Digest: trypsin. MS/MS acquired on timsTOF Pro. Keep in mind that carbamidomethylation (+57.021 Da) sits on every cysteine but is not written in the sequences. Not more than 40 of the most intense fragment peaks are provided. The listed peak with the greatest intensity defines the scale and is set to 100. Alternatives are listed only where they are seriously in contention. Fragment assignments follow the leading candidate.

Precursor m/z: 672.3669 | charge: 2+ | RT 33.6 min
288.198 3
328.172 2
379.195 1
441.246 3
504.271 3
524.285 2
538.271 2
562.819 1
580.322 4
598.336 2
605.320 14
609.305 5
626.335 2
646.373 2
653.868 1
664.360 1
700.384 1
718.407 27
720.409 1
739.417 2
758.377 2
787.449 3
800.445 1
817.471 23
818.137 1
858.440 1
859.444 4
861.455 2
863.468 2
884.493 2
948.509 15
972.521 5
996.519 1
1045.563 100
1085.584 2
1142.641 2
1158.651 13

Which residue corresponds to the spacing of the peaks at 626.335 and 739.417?
The distance between the peaks is 113.082, which fits the residue mass of leucine or isoleucine (L/I), 113.084.

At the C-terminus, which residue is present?
It is arginine (R).

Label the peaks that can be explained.
288.198 [y2]; 504.271 [y4]; 605.320 [y5]; 718.407 [y6]; 817.471 [y7]; 948.509 [y8]; 1045.563 [y9]; 1158.651 [y10]; 626.335 [b6]; 739.417 [b7]; 700.384 [y6-H2O]; 800.445 [y7-NH3]; 379.195 [b4-NH3]; 609.305 [b6-NH3]; 598.336 [a6]; 441.246 [internal-LPMV]

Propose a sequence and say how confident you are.
ANLPMVITTDLR [high]

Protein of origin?
Probable electron transfer flavoprotein subunit beta (PDIGIT_LOCUS10051, A0A9W4UJ60), residues 175 to 186.

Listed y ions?
y2, y4, y5, y6, y7, y8, y9 and y10.